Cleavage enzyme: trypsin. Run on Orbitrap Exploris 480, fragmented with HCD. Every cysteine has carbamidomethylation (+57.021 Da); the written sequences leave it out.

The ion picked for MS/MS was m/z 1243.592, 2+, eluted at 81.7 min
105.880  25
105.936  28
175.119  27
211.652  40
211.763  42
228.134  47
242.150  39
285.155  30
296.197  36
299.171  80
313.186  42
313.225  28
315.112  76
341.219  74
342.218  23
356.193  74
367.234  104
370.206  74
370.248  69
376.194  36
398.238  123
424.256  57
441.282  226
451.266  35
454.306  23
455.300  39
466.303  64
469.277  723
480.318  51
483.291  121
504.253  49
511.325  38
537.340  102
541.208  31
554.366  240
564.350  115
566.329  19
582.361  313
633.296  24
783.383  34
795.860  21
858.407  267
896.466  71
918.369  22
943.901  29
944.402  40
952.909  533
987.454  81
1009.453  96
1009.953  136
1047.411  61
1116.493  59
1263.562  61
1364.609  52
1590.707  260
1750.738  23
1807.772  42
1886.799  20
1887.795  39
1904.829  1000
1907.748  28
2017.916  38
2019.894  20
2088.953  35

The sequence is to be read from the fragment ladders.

Precursor: m/z 1243.592; charge: 2+; neutral mass: 2485.169 Da.

From the C-terminus, the y series, with water plus one proton (19.018) as its origin:
y1 175.119: +156.101 = R
y3 376.194: +201.075 = maybe N + S; order not shown
y4 504.253: +128.059 = Q
y5 633.296: +129.043 = E
y7 858.407: +225.111 = maybe P + Q; order not shown
y8 987.454: +129.047 = E
y9 1116.493: +129.039 = E
y10 1263.562: +147.069 = F
y11 1364.609: +101.047 = T
y13 1590.707: +226.098 = maybe E + P; order not shown
y14 1750.738: +160.031 = C(+57.02)
y15 1807.772: +57.034 = G
Delta mass, final y ion to intact peptide (MH+): 678.40 = a gap that this step does not resolve

b series, N-terminal end first, starting from the mass of a proton (1.007):
b(n) 242.150: +241.143 = maybe L/I + Q; order not shown
b(n) 299.171: +57.021 = G
b(n) 398.238: +99.067 = V
b(n) 469.277: +71.039 = A
b(n) 582.361: +113.084 = L/I
b(n) 896.466: +314.105 = a gap that this step does not resolve

Given the precursor mass, the b ion at 582.361 and the y ion at 1807.772 break bonds that are 97.05 apart: P

What the steps support is [241.143 Da]GVALPGC[226.098 Da]TFEE[225.111 Da]EQ[201.075 Da]R; they leave the rest open. L = Leu or Ile.

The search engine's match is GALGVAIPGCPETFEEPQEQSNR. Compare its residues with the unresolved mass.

241.143: GAL, 241.143 by calculation
226.098: PE, 226.095 by calculation
225.111: PQ, 225.111 by calculation
201.075: SN, 201.075 by calculation
Whole peptide: calculated 2485.154 Da, measured 2485.169.

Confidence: 99%
Peak annotations:
| m/z | ion |
|---|---|
| 175.119 | y1 |
| 228.134 | int. GVA |
| 242.150 | b3 |
| 299.171 | b4 |
| 315.112 | int. PGC |
| 341.219 | int. ALGV |
| 370.248 | a5 |
| 376.194 | y3 |
| 398.238 | b5 |
| 441.282 | a6 |
| 451.266 | b6-H2O |
| 469.277 | b6 |
| 504.253 | y4 |
| 541.208 | int. PGCPE |
| 554.366 | a7 |
| 564.350 | b7-H2O |
| 582.361 | b7 |
| 633.296 | y5 |
| 795.860 | y13^2+ |
| 858.407 | y7 |
| 896.466 | b10 |
| 943.901 | y16-H2O^2+ |
| 944.402 | y16-NH3^2+ |
| 952.909 | y16^2+ |
| 987.454 | y8 |
| 1009.453 | y17^2+ |
| 1009.953 | y17^2+ isotope |
| 1116.493 | y9 |
| 1263.562 | y10 |
| 1364.609 | y11 |
| 1590.707 | y13 |
| 1750.738 | y14 |
| 1807.772 | y15 |
| 1886.799 | y16-H2O |
| 1887.795 | y16-NH3 |